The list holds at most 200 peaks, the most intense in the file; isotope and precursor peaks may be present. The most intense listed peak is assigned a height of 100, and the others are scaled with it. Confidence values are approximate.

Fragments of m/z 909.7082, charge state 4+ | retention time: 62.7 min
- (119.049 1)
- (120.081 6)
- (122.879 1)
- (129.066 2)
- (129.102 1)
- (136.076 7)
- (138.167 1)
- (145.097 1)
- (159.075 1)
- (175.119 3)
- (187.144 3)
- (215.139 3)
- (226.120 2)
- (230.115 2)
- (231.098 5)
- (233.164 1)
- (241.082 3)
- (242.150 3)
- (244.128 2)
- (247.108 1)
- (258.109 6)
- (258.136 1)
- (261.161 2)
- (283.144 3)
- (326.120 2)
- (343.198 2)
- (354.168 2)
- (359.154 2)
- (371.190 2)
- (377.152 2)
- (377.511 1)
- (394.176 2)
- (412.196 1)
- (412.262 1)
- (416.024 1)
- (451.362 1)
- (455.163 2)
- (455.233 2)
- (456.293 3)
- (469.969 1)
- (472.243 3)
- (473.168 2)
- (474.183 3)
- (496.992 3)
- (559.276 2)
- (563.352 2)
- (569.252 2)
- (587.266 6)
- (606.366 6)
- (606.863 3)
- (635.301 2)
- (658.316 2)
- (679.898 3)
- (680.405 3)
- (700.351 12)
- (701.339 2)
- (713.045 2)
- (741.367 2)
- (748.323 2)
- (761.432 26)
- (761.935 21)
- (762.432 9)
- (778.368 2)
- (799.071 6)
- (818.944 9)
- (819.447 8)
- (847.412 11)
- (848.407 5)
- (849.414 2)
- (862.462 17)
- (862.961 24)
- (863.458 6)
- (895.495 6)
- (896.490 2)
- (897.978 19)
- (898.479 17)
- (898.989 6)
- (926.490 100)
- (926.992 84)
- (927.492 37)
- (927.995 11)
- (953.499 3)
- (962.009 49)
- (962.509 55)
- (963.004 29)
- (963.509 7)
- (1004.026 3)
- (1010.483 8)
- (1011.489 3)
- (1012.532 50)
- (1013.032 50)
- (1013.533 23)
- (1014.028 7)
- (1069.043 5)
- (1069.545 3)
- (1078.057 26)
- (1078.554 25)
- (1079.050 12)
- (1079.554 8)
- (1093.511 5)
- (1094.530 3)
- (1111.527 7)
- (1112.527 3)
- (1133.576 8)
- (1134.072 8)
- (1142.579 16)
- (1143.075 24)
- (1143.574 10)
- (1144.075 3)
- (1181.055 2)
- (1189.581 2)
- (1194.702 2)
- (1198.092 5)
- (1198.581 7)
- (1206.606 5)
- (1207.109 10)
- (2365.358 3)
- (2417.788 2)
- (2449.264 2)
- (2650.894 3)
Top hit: DKDDILFYTLQEMTAGASDYFSLVSVNRPALR (high)
Molecular formula: C162H251N41O52S; Mass error: +1.6 ppm; Matched intensity: 91%; Protein match: Cadherin-related family member 5 (CDHR5, Q9HBB8); Protein's organism: Homo sapiens; Neutral mass: 3634.804 Da; Order not shown by the fragments: D1-K2, S22-R28, P29-L31
Assignments:
| m/z | ion |
|---|---|
| 120.081 | immonium F |
| 129.066 | internal AG |
| 136.076 | immonium Y |
| 159.075 | internal AS |
| 175.119 | y1 |
| 187.144 | internal TL-CO |
| 215.139 | internal TL |
| 226.120 | b2-H2O |
| 230.115 | internal TAG |
| 233.164 | internal LF-CO |
| 242.150 | internal LQ |
| 244.128 | b2 |
| 258.109 | internal QE |
| 261.161 | internal LF |
| 343.198 | internal TLQ |
| 359.154 | b3 |
| 371.190 | internal LQE |
| 456.293 | y4 |
| 472.243 | internal KDDI |
| 474.183 | b4 |
| 559.276 | a5 |
| 569.252 | b5-H2O |
| 587.266 | b5 |
| 606.366 | y11++ |
| 606.863 | y11++ 13C |
| 679.898 | y12++ |
| 680.405 | y12++ 13C |
| 700.351 | b6 |
| 741.367 | b12++ |
| 761.432 | y13++ |
| 761.935 | y13++ 13C |
| 762.432 | y13++ 13C2 |
| 818.944 | y14++ |
| 819.447 | y14++ 13C |
| 847.412 | b7 |
| 862.462 | y15++ |
| 862.961 | y15++ 13C |
| 863.458 | y15++ 13C2 |
| 897.978 | y16++ |
| 898.479 | y16++ 13C |
| 898.989 | y16++ 13C2 |
| 926.490 | y17++ |
| 926.992 | y17++ 13C |
| 927.492 | y17++ 13C2 |
| 927.995 | y17++ 13C3 |
| 953.499 | y18-NH3++ |
| 962.009 | y18++ |
| 962.509 | y18++ 13C |
| 963.004 | y18++ 13C2 |
| 963.509 | y18++ 13C3 |
| 1004.026 | y19-NH3++ |
| 1010.483 | b8 |
| 1011.489 | b8 13C |
| 1012.532 | y19++ |
| 1013.032 | y19++ 13C |
| 1013.533 | y19++ 13C2 |
| 1014.028 | y19++ 13C3 |
| 1069.043 | y20-H2O++ |
| 1069.545 | y20-H2O++ 13C |
| 1078.057 | y20++ |
| 1078.554 | y20++ 13C |
| 1079.050 | y20++ 13C2 |
| 1079.554 | y20++ 13C3 |
| 1093.511 | b9-H2O |
| 1111.527 | b9 |
| 1112.527 | b9 13C |
| 1133.576 | y21-H2O++ |
| 1134.072 | y21-H2O++ 13C |
| 1142.579 | y21++ |
| 1143.075 | y21++ 13C |
| 1143.574 | y21++ 13C2 |
| 1144.075 | y21++ 13C3 |
| 1194.702 | y11-NH3 |
| 1198.092 | y22-NH3++ |
| 1206.606 | y22++ |
| 1207.109 | y22++ 13C |

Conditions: The sample comes from Homo sapiens. Protease for the digest: trypsin. The fragmentation method was HCD.